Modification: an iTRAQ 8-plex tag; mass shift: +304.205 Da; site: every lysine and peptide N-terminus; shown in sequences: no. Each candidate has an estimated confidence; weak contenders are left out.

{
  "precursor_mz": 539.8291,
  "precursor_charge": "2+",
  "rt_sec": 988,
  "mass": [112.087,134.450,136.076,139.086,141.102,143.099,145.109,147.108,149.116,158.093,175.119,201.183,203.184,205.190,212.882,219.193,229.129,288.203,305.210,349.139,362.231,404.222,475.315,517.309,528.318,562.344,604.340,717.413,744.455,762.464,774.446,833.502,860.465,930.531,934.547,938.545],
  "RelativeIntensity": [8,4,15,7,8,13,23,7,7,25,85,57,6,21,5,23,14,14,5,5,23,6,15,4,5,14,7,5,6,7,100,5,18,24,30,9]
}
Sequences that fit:
1) GISLSAAR (0.65)
2) GLSLSAAR (0.35)
Mass alone cannot separate the I and L versions.
Measured neutral mass: 1077.644 Da
Fragment assignments (first sequence): 112.087 Imm-R-NH3, 158.093 y1-NH3, 175.119 y1, 229.129 y2-NH3, 305.210 cleaved tag, 362.231 b1, 404.222 y4, 475.315 b2, 517.309 y5, 562.344 b3, 604.340 y6, 717.413 y7, 744.455 b5-H2O, 762.464 b5, 833.502 b6

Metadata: Material from Acanthochromis polyacanthus was analysed. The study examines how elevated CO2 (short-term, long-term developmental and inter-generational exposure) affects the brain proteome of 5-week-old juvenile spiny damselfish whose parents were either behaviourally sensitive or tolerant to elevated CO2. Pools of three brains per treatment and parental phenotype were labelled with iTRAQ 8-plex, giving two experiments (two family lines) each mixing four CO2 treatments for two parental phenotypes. Recorded for this sample: material: whole brain; time: juvenile, 5 weeks old; extract: protein, tryptic peptides, SCX fractionated; mixed channels: control and elevated CO2 (short-term, long-term, inter-generational) for sensitive and tolerant parental phenotypes. Proteolysis was carried out with trypsin. MS/MS acquired on Q Exactive HF.